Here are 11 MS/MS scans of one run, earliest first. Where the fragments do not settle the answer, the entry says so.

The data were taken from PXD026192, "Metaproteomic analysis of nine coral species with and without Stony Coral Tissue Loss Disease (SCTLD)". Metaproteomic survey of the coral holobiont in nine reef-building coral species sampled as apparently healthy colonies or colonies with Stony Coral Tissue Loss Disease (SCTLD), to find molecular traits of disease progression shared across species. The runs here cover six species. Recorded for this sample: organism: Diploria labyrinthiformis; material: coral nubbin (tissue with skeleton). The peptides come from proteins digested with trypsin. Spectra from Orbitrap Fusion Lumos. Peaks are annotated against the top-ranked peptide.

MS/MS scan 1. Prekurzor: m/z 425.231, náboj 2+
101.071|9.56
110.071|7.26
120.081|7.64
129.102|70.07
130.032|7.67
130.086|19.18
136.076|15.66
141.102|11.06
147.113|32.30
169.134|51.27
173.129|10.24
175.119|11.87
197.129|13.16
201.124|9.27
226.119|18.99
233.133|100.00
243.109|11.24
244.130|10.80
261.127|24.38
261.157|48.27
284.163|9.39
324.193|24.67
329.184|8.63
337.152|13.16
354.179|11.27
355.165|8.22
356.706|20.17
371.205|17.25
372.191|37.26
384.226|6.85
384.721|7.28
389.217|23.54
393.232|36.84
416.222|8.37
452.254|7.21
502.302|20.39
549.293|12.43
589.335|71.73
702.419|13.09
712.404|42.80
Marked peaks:
233.133 a2
589.335 y5
129.102 y1-H2O
261.157 y2
372.191 y3-NH3
393.232 precursor-CH4SO++
147.113 y1
261.127 b2
389.217 y3
502.302 y4
130.086 y1-NH3
371.205 y3-H2O
197.129 b2-CH4SO
702.419 y6
243.109 int. QN
244.130 y2-NH3
173.129 int. IS-CO
101.071 imm Q
284.163 b3-CH4SO
201.124 int. IS
329.184 int. SIQ
416.222 precursor-H2O++
Putative peptide: M[Oxidation]ISIQNK
Conf.: 98%
Mods: oxidation on M1

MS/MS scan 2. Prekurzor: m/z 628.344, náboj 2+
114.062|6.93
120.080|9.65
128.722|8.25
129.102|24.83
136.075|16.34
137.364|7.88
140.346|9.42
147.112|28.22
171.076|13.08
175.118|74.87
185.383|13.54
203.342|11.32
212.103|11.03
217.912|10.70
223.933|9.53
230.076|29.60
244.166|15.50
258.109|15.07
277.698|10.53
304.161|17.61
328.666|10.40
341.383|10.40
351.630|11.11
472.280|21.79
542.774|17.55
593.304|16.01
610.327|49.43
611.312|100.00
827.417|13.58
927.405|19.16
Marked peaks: no ion series assigned
Putative peptide: no peptide assigned

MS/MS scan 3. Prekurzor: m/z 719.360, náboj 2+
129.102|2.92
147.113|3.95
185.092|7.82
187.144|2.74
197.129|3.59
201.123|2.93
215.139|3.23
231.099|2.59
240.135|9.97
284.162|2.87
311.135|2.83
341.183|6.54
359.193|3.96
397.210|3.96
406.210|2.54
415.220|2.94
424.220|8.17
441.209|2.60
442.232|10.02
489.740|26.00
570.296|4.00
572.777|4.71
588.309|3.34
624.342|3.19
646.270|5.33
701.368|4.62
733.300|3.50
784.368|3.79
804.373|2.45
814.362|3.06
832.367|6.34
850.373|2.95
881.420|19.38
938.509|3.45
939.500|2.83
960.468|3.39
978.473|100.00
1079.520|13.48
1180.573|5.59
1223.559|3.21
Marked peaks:
978.473 y8
489.740 y8++
881.420 y7
1079.520 y9
442.232 b5-H2O
240.135 b3-H2O
341.183 b4-H2O
1180.573 y10
646.270 int. PPC[Carbamidomethyl]YQ
397.210 int. TTPP
359.193 b4
147.113 y1
784.368 y6
197.129 int. LT-H2O
733.300 int. PPC[Carbamidomethyl]YQS
960.468 y8-H2O
215.139 int. LT
624.342 y5
201.123 int. SL
129.102 y1-H2O
187.144 int. LT-CO
Putative peptide: GSLTTPPC[Carbamidomethyl]YQSVK
Conf.: 99%
Mods: carbamidomethylation on C8

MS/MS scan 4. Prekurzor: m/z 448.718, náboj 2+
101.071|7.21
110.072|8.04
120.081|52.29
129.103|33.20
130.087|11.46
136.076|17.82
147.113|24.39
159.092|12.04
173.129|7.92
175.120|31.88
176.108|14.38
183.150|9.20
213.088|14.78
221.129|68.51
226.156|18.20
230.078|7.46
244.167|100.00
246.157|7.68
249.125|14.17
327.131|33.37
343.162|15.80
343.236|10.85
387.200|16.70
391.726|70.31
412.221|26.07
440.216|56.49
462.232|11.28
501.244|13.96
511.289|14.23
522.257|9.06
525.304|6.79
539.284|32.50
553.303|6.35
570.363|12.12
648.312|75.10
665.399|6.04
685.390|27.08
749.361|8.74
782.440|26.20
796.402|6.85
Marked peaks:
648.312 y5
221.129 a2
120.081 imm F
327.131 int. NPD
175.120 y1
387.200 y3
249.125 b2
501.244 y4
Putative peptide: TFFNPDR
Conf.: 75%
Other contenders: another sequence or form 25%

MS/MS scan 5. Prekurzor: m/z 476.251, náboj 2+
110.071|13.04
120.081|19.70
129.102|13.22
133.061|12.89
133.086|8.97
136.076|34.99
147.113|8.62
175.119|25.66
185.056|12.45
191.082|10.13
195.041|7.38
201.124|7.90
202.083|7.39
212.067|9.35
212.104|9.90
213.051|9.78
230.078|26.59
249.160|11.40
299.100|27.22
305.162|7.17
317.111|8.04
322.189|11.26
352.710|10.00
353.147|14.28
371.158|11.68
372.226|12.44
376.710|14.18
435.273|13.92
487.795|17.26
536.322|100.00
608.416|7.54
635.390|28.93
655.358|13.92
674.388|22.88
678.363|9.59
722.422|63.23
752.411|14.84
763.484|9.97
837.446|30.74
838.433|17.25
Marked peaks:
536.322 y4
722.422 y6
837.446 y7
635.390 y5
299.100 b3-H2O
230.078 b2
175.119 y1
120.081 imm F
435.273 y3
352.710 y6-H2O++
213.051 b2-NH3
212.067 b2-H2O
317.111 b3
201.124 int. VT
202.083 a2
Putative peptide: NDSVTFIR
Conf.: 95%
Mods: none

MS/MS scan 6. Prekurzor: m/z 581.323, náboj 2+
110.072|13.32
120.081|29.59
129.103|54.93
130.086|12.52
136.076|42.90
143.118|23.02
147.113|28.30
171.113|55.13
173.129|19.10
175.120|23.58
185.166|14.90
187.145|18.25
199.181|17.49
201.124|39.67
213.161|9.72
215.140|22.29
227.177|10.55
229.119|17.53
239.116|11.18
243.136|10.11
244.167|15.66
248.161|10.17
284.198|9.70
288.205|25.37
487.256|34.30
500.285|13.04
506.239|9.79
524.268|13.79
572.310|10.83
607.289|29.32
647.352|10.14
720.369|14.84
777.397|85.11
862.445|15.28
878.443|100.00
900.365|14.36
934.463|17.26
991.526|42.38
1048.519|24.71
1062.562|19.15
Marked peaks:
878.443 y8
777.397 y7
171.113 b2
991.526 y9
487.256 y9-H2O++
607.289 y5
175.120 y1
143.118 a2
215.140 int. LT
1062.562 y10
187.145 int. LT-CO
720.369 y6
572.310 precursor-H2O++
506.239 y4
284.198 b3
Putative peptide: VALTGLTMAER
Conf.: 99%
Mods: none

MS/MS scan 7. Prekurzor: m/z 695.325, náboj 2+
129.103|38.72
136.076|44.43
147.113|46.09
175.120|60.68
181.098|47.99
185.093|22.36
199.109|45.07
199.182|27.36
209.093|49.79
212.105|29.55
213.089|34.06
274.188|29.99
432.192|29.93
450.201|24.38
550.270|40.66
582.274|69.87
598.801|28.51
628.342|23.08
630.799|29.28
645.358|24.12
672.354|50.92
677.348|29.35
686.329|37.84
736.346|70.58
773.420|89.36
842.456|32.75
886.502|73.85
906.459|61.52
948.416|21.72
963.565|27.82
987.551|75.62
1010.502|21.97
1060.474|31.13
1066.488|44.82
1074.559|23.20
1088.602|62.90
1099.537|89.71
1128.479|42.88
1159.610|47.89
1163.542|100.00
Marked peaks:
1163.542 y9
1099.537 y9-CH4SO
736.346 y5
582.274 y9++
906.459 y7
175.120 y1
672.354 y5-CH4SO
209.093 b2-H2O
199.109 a2
1066.488 y8
550.270 y4
842.456 y7-CH4SO
274.188 y2
630.799 y10++
598.801 y10-CH4SO++
Putative peptide: EPPC[Carbamidomethyl]GLWM[Oxidation]EVR
Conf.: 98%
Mods: carbamidomethylation on C4 and oxidation on M8

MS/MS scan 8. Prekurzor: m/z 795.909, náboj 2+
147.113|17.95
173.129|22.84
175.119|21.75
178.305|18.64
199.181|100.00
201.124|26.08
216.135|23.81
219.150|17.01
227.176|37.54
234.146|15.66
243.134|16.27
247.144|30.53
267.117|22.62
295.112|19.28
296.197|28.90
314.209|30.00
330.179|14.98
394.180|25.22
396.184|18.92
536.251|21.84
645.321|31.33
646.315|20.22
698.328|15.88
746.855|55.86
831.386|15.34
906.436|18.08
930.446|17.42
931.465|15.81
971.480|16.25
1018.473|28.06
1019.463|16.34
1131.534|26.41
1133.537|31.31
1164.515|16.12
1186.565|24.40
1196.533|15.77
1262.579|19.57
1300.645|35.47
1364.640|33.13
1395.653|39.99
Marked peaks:
199.181 a2
227.176 b2
1300.645 y11-CH4SO
1364.640 y11
314.209 b3
296.197 b3-H2O
536.251 y4
906.436 y7
147.113 y1
971.480 y8-CH4SO
1164.515 y9
Putative peptide: IISLEEELQNQM[Oxidation]K
Conf.: 85%
Other contenders: another sequence or form 15%
Mods: oxidation on M12

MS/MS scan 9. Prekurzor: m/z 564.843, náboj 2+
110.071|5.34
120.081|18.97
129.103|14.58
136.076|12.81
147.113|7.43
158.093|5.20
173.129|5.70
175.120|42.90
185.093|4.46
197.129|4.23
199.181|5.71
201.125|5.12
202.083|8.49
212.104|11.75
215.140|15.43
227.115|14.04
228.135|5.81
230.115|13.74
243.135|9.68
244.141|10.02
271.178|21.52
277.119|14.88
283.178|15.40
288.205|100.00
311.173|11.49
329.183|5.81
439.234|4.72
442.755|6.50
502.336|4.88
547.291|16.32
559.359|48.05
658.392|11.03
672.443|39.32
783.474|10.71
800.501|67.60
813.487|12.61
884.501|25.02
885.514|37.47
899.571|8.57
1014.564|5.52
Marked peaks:
288.205 y2
800.501 y8
559.359 y5
175.120 y1
271.178 y2-NH3
215.140 int. TI
311.173 b4-H2O
783.474 y8-NH3
228.135 int. IGG
329.183 b4
173.129 a2
158.093 y1-NH3
201.125 b2
502.336 y4
197.129 int. TI-H2O
Putative peptide: SLGAAIGGTIIR
Conf.: 55%
Other contenders: SLGAAGIGTIIR 30%; another sequence or form 15%
These differ by one swap of neighbours.

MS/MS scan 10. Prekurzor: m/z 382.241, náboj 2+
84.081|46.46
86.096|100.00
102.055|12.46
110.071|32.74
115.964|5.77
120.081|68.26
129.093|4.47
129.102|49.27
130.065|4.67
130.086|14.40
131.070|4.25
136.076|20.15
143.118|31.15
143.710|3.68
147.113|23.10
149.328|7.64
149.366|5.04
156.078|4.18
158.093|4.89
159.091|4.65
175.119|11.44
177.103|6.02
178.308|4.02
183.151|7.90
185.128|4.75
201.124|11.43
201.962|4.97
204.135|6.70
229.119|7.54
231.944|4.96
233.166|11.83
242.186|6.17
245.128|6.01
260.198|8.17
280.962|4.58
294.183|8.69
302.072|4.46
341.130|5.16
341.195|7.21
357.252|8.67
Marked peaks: no ion series assigned
Putative peptide: none found

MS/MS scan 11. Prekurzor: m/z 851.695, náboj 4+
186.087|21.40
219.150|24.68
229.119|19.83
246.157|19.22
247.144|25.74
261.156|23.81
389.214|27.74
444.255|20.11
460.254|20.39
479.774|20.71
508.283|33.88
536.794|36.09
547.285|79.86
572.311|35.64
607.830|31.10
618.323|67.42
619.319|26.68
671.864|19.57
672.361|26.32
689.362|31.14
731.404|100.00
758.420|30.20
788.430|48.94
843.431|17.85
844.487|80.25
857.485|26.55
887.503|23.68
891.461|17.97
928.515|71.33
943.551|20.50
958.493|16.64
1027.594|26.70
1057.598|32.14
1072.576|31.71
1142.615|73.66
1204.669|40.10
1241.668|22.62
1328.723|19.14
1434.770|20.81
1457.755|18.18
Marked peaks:
731.404 y8
844.487 y9
547.285 b6
618.323 b7
788.430 b9
1204.669 y12
1057.598 y11
1072.576 b13
689.362 b8
389.214 y4
261.156 y2
887.503 b10
186.087 int. AN
1434.770 y14
943.551 y10
460.254 y5
229.119 int. VE
Putative peptide: FGVTAAAAVVAGGAAAGAAVEEQTEFNVILASAGANK
Conf.: 90%
Mods: none